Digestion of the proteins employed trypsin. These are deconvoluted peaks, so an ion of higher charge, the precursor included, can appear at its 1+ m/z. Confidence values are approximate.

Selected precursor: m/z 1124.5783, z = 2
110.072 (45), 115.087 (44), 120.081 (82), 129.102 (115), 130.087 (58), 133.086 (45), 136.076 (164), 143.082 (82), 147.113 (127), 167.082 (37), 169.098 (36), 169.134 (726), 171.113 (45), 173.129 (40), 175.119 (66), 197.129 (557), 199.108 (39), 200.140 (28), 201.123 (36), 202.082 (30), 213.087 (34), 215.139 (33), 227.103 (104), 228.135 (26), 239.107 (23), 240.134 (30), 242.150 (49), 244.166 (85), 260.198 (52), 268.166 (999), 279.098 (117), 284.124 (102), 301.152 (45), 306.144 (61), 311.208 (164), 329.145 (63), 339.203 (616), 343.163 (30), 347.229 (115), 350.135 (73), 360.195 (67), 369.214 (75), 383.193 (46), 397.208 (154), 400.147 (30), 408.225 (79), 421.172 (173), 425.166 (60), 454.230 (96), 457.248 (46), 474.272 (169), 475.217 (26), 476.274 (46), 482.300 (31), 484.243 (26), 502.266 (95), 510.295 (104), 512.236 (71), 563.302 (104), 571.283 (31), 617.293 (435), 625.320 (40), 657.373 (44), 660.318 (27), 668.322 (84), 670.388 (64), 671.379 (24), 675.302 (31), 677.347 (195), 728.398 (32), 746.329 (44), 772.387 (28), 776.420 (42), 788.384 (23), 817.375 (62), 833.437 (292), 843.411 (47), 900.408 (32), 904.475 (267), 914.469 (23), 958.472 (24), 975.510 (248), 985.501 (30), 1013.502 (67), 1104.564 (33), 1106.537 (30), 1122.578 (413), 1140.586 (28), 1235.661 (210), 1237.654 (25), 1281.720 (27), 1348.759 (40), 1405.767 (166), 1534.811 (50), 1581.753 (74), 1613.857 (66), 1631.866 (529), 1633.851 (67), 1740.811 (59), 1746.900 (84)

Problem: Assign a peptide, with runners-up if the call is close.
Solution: PVAAYDPEGLIFAAGVNSESIK
Estimated probability: 99%

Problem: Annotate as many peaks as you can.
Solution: 147.113 = y1; 260.198 = y2; 347.229 = y3; 476.274 = y4; 563.302 = y5; 677.347 = y6; 776.420 = y7; 833.437 = y8; 904.475 = y9; 975.510 = y10; 1122.578 = y11; 1235.661 = y12; 1348.759 = y13; 1405.767 = y14; 1534.811 = y15; 1631.866 = y16; 1746.900 = y17; 197.129 = b2; 268.166 = b3; 339.203 = b4; 502.266 = b5; 617.293 = b6; 900.408 = b9; 1013.502 = b10; 129.102 = y1-H2O; 130.087 = y1-NH3; 660.318 = y6-NH3; 1104.564 = y11-H2O; 1613.857 = y16-H2O; 169.134 = a2; 311.208 = a4; 474.272 = a5; 985.501 = a10; 115.087 = internal AA-CO; 143.082 = internal AA; 171.113 = internal VA; 173.129 = internal SI-CO; 199.108 = internal PE-CO; 201.123 = internal SI; 202.082 = internal NS; 213.087 = internal DP; 227.103 = internal PE; 228.135 = internal AGV; 242.150 = internal VAA; 279.098 = internal YD; 284.124 = internal PEG; 301.152 = internal VNS; 306.144 = internal AAY; 350.135 = internal AYD; 397.208 = internal PEGL; 421.172 = internal AAYD; 510.295 = internal PEGLI; 120.081 = immonium F; 136.076 = immonium Y

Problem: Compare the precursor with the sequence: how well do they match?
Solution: With a calculated m/z of 1124.5784, the error comes to -0.1 ppm.